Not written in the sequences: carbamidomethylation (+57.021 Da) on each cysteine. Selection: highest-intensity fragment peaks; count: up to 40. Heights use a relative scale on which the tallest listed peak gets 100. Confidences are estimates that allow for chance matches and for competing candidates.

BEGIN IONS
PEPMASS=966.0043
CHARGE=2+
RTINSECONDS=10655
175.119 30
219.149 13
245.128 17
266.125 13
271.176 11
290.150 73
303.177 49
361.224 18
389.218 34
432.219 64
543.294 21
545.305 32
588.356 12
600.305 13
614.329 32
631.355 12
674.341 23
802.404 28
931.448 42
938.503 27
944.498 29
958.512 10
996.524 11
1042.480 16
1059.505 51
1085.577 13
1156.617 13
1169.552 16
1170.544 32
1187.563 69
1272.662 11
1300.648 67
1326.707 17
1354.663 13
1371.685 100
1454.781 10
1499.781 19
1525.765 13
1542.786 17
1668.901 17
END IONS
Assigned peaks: y1 = 175.119, VK(carb) internal = 271.176, b3 = 290.150, y2 = 303.177, a4 = 361.224, b4 = 389.218, y3 = 432.219, b5-NH3 = 543.294, y4 = 545.305, b6-NH3 = 614.329, b6 = 631.355, y5 = 674.341, y6 = 802.404, y7 = 931.448, y8-NH3 = 1042.480, y8 = 1059.505, y9-H2O = 1169.552, y9-NH3 = 1170.544, y9 = 1187.563, y10 = 1300.648, y11-NH3 = 1354.663, y11 = 1371.685, b13 = 1499.781, y12-NH3 = 1525.765, y12 = 1542.786
Leading candidate: AAFVK(carb)ALQQEQEIEQR
Conf.: high, 98%
Calculated monoisotopic mass: 1929.9908 Da | Taxon: Homo sapiens | Observed mass: 1929.994 Da | Order not fixed by the main ion series: A1-F3

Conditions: Organism(s): Homo sapiens. Recorded for this sample: strain: LoVo. enzyme=trypsin. Fragmentation by HCD.